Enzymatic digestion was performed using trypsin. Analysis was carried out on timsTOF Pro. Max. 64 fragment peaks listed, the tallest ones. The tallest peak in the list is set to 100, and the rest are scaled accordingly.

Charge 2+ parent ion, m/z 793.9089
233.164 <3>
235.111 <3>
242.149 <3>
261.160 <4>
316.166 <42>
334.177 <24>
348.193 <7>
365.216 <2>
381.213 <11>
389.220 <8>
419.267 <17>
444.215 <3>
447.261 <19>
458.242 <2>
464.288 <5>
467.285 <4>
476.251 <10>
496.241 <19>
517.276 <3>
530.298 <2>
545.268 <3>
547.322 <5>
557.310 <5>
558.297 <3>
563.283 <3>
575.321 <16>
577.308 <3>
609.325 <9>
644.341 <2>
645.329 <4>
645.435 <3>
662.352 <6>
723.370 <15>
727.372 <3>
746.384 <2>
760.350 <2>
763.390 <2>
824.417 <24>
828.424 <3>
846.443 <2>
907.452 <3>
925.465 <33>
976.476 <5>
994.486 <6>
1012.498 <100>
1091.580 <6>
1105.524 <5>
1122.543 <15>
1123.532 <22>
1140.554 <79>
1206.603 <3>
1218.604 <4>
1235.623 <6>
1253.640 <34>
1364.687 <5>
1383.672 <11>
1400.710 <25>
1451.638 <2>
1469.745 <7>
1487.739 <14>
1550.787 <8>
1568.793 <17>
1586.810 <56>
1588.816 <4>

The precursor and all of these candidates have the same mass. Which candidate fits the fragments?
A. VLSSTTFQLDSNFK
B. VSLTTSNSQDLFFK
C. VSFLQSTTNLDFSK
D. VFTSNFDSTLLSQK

Choice C (VSFLQSTTNLDFSK).

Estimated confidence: 0.99
Peak labels:
int FL-CO 233.16
int LQ 242.15
int FL 261.16
b3-H2O 316.17
b3 334.18
int SFL 348.19
y3 381.21
int FLQ 389.22
a4 419.27
b4 447.26
int SFLQ 476.25
y4 496.24
a5 547.32
b5-H2O 557.31
b5-NH3 558.30
b5 575.32
y5 609.33
b6-H2O 644.34
b6-NH3 645.33
b6 662.35
y6 723.37
y7 824.42
b8-H2O 846.44
y8-H2O 907.45
y8 925.47
y9-H2O 994.49
y9 1012.50
b10 1091.58
y10-H2O 1122.54
y10-NH3 1123.53
y10 1140.55
b11 1206.60
y11-H2O 1235.62
y11 1253.64
y12-NH3 1383.67
y12 1400.71
y13 1487.74
precursor 1586.81